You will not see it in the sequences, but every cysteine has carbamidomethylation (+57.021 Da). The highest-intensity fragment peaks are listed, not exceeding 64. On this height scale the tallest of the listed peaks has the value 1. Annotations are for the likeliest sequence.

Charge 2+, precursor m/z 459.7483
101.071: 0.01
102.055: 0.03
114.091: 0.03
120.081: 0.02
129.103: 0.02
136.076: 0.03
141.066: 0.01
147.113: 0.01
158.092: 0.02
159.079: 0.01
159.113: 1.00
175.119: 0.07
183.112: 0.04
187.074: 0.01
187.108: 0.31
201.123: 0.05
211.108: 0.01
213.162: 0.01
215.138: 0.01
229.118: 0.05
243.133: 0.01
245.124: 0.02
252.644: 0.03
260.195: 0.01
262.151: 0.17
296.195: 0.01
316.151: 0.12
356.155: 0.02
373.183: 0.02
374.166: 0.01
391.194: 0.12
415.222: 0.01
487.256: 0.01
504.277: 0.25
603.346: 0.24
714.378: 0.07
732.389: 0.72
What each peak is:
ion	m/z
y1	175.12
y2	262.15
y3	391.19
y4	504.28
y4++	252.64
y5	603.35
y6	732.39
b2	187.11
b3	316.15
b4	415.22
y1-NH3	158.09
y2-NH3	245.12
y3-H2O	373.18
y3-NH3	374.17
y4-NH3	487.26
y6-H2O	714.38
a2	159.11
int(VE-CO)	201.12
int(VE-H2O)	211.11
int(VI)	213.16
int(IE-CO)	215.14
int(VE)	229.12
int(IE)	243.13
Imm-E	102.06
Best hit: SVEVIESR
Chance of being right: 99%
Close rivals: n/a
Modified residues: none | Calculated monoisotopic mass: 917.4818 Da | Intensity explained: 94% | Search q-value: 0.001 | Order taken from the database: S1-V2

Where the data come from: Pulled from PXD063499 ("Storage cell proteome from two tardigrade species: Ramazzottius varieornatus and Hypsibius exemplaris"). The study's record names Ramazzottius varieornatus and Hypsibius exemplaris. The sample: material: storage cells; treatment: starved 48 h. The peptides result from digestion with trypsin. The fragmentation method was HCD, and the measurements were made on Orbitrap Exploris 480.